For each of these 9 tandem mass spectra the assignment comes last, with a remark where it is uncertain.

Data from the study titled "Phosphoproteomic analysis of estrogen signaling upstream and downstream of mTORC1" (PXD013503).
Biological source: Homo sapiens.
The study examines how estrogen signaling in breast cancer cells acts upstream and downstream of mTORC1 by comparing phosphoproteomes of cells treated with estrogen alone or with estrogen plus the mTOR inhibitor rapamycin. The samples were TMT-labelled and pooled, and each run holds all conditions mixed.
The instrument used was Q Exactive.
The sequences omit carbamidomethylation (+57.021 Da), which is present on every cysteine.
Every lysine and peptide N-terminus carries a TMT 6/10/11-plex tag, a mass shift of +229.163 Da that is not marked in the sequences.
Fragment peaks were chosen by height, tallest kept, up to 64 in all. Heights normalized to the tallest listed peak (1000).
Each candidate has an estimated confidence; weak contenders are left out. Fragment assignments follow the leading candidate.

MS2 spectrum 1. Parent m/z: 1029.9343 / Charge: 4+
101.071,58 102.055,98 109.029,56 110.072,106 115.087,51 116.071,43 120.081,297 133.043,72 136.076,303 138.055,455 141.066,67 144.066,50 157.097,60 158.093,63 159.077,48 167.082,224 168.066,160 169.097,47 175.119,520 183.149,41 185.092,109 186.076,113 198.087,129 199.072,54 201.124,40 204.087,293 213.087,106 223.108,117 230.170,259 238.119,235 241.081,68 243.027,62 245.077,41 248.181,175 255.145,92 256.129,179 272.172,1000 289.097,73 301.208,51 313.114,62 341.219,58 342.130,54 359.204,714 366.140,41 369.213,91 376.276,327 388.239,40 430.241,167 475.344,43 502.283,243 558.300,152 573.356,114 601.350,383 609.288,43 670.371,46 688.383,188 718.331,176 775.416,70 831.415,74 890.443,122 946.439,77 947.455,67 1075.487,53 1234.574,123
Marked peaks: nothing assigned
Rank 1: unassigned

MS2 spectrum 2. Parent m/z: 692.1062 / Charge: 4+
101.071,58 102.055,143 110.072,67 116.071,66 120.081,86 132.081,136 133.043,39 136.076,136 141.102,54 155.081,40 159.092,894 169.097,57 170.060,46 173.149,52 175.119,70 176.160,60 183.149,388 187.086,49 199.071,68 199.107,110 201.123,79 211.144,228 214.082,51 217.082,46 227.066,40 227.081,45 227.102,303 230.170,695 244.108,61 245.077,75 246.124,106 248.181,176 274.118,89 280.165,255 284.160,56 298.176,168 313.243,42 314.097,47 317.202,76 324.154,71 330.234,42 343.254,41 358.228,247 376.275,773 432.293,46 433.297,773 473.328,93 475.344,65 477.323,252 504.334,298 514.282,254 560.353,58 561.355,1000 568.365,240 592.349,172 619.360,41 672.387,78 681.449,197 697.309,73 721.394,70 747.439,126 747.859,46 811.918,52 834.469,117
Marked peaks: nothing assigned
Rank 1: no reliable match

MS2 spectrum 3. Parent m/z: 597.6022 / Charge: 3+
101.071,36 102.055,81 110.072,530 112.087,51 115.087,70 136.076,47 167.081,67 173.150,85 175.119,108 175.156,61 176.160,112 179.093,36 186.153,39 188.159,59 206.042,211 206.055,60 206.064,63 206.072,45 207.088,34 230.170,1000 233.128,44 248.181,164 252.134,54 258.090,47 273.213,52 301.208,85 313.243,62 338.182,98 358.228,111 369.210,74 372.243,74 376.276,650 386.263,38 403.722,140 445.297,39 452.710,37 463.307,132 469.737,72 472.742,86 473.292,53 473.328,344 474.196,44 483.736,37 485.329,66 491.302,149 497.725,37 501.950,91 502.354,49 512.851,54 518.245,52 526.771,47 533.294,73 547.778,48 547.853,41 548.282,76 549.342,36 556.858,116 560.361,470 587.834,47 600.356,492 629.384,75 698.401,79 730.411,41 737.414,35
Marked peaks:
ion	m/z
tag ion	230.170
y1	376.276
H immonium	110.072
b4	600.356
y3	560.361
b6-98(2+)	403.722
y2	463.307
b1	301.208
y4-98	629.384
b2	372.243
b5(2+)	369.210
b3	485.329
a1	273.213
y2-18	445.297
b6(2+)	452.710
b7-98(2+)	483.736
b5	737.414
Rank 1: AALDHS(ph)CS(ph)PSK
Match probability: 99%

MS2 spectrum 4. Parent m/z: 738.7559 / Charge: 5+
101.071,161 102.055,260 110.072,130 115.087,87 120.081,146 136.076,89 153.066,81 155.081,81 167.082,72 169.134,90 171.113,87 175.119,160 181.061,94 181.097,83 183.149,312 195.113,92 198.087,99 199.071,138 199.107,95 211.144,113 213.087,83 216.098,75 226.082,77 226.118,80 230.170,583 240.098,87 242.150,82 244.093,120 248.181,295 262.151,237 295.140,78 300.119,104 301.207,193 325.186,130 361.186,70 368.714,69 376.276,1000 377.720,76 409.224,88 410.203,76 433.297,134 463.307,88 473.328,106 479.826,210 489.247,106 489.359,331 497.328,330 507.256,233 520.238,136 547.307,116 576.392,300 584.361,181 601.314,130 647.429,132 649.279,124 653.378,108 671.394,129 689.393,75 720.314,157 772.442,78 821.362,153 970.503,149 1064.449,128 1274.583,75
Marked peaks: nothing assigned
Rank 1: no peptide assigned

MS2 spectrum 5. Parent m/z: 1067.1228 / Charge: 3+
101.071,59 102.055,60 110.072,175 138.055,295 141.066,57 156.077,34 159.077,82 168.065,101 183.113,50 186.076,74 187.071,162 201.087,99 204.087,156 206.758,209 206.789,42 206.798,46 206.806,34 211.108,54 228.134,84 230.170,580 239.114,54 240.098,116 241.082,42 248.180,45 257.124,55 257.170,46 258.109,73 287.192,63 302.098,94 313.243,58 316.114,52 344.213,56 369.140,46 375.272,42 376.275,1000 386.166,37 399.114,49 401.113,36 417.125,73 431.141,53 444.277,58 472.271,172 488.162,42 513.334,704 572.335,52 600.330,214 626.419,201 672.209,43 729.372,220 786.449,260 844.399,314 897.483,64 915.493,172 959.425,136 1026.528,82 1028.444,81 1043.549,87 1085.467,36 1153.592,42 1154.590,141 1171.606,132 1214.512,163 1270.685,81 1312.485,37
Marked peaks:
ion	m/z
y1	376.275
y2	513.334
tag ion	230.170
b6	844.399
y4	786.449
b5	729.372
b4	600.330
y3	626.419
H immonium	110.072
y5	915.493
b3	472.271
b10-98	1214.512
GE internal	187.071
y7-17	1154.590
b7	959.425
y7	1171.606
QE-18 internal	240.098
AE internal	201.087
GED internal	302.098
y6	1043.549
VQ internal	228.134
y6-17	1026.528
GE-28 internal	159.077
y8	1270.685
b8-98	1028.444
QE internal	258.109
GEDD internal	417.125
y5-18	897.483
b1	287.192
E immonium	102.055
Q immonium	101.071
a3	444.277
b2	344.213
QQ internal	257.124
EGED internal	431.141
a4	572.335
EGE internal	316.114
y2(2+)	257.170
y7-18	1153.592
QEDD internal	488.162
b10	1312.485
QQE internal	386.166
b9-98	1085.467
Rank 1: GGQQEDDS(ph)GEGEDDAEVQQECLHK isolated at M+1
Match probability: 99%

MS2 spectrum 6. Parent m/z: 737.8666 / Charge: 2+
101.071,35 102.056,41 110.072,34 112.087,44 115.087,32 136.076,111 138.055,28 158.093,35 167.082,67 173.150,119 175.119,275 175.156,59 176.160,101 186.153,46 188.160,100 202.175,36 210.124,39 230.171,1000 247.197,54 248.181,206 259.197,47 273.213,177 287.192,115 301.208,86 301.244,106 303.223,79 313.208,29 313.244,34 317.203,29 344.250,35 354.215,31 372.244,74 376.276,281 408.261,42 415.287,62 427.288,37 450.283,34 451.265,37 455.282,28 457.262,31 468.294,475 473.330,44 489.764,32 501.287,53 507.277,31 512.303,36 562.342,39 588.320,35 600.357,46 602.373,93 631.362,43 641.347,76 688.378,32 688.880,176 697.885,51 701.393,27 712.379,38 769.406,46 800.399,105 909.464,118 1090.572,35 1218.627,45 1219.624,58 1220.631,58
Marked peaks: nothing assigned
Rank 1: no peptide assigned

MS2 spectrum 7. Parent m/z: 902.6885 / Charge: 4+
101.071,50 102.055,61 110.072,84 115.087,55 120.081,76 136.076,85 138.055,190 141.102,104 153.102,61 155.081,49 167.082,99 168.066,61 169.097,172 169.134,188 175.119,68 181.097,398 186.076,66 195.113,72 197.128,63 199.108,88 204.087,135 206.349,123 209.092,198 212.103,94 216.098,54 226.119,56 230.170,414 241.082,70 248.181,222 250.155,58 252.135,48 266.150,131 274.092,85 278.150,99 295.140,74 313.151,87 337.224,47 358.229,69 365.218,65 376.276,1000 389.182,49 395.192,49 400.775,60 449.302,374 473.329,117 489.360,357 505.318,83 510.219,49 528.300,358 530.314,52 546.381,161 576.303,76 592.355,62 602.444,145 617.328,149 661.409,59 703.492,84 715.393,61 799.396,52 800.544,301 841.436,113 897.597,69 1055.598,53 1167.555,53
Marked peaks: nothing assigned
Rank 1: no peptide assigned

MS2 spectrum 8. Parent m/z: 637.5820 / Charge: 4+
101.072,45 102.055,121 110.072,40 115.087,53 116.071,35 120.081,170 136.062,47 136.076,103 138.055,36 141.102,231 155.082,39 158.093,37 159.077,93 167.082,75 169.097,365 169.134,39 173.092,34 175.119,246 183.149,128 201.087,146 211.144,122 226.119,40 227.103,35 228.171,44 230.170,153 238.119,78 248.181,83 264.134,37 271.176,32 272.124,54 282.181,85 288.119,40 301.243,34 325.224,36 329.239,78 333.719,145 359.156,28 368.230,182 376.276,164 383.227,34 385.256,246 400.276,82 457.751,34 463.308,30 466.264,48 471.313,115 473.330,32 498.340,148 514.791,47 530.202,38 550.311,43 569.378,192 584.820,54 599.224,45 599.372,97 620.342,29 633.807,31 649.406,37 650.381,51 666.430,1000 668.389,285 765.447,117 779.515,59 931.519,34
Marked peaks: nothing assigned
Rank 1: none found

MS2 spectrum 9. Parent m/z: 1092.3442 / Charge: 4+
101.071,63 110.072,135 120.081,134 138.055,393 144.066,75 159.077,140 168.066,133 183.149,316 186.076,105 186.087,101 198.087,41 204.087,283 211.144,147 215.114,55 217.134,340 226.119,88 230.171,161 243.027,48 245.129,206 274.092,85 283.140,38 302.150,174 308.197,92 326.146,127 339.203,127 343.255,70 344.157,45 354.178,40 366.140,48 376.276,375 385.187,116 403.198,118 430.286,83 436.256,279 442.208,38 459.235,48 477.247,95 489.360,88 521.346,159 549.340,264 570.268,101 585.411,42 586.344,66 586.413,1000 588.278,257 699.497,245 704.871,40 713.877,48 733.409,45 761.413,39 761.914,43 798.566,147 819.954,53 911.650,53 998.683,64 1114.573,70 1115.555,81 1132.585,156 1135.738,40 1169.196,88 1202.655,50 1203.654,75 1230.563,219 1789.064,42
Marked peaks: nothing assigned
Rank 1: no reliable match